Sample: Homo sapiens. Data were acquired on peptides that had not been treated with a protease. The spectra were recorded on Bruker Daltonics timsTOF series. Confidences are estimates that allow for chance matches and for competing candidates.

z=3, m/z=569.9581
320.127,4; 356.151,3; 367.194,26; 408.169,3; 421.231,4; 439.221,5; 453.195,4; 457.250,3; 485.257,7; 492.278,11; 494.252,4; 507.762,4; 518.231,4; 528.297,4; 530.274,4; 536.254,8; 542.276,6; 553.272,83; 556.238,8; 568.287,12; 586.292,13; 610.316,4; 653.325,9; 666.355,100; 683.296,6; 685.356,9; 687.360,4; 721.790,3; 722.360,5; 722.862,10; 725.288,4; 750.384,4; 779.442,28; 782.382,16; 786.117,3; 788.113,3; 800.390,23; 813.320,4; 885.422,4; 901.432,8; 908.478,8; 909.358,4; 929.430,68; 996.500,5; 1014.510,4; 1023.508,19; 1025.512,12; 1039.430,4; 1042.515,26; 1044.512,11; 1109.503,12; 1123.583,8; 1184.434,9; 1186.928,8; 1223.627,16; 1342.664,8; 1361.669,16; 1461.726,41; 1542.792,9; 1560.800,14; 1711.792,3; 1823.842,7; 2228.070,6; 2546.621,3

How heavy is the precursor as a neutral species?
The m/z less the proton mass (1.00728), all multiplied by 3, is 1706.852 Da.

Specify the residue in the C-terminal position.
Lysine, written K.

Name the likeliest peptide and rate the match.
{"FVTHTVDELLWGYK": "confident"}

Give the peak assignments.
y(5) (666.36), y(4) (553.27), b(8) (929.43), y(12) (1461.73), y(6) (779.44), y(3) (367.19), b(9) (1042.52), b(7) (800.39), y(8) (1023.51), y(10) (1223.63), b(7)-H2O (782.38), y(13) (1560.80), b(5) (586.29), b(5)-H2O (568.29), y(12)-NH3^2+ (722.86), y(13)-H2O (1542.79), b(6) (685.36), y(11)-H2O (1342.66), a(8) (901.43), y(4)-NH3 (536.25), y(7) (908.48), b(4) (485.26), internal VTHT (439.22), y(12)-H2O^2+ (722.36), a(9) (1014.51), a(4) (457.25)